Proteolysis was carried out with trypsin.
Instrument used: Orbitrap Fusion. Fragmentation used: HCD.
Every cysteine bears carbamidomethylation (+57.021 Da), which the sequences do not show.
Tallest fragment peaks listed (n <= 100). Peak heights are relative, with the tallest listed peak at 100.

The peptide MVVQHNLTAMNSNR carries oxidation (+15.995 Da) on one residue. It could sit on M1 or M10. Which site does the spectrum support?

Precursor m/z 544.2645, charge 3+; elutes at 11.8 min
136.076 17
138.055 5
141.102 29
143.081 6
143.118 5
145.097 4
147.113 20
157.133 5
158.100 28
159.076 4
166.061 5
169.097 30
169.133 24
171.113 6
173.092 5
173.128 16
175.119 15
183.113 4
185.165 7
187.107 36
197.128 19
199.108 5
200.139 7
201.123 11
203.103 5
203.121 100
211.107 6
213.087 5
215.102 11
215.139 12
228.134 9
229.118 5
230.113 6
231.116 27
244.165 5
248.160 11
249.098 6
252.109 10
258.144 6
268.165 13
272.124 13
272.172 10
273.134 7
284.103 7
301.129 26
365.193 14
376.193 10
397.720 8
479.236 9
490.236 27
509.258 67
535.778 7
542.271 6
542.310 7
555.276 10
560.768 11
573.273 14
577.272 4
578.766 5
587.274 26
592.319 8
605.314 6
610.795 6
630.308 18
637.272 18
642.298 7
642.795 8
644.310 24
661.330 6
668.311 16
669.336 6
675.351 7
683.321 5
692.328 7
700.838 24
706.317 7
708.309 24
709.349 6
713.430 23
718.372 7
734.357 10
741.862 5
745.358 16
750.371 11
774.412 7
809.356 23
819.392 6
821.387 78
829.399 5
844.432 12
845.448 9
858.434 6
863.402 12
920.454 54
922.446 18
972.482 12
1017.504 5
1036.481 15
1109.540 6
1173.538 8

Putting the modification on M10 matches b2 at 231.116, y10²⁺ at 587.274 and y12²⁺ at 700.838; putting it on M1 does not. The modification is located at M10, i.e. MVVQHNLTAM[Oxidation]NSNR.

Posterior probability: 0.99
Assigned peaks:
ion	m/z
y1	175.119
y3	376.193
y4	490.236
y5	637.272
y6	708.309
y7	809.356
y8	922.446
y9	1036.481
y10	1173.538
y10²⁺	587.274
y12²⁺	700.838
y13²⁺	750.371
b2	231.116
b6	709.349
y5-CH4SO	573.273
y6-CH4SO	644.310
y7-CH4SO	745.358
y9-CH4SO	972.482
y10-CH4SO	1109.540
y10-CH4SO²⁺	555.276
y10-NH3²⁺	578.766
y11-H2O²⁺	642.298
y11-NH3²⁺	642.795
y13-CH4SO²⁺	718.372
y13-NH3²⁺	741.862
a2	203.121
int. VQH	365.193
int. VQHN	479.236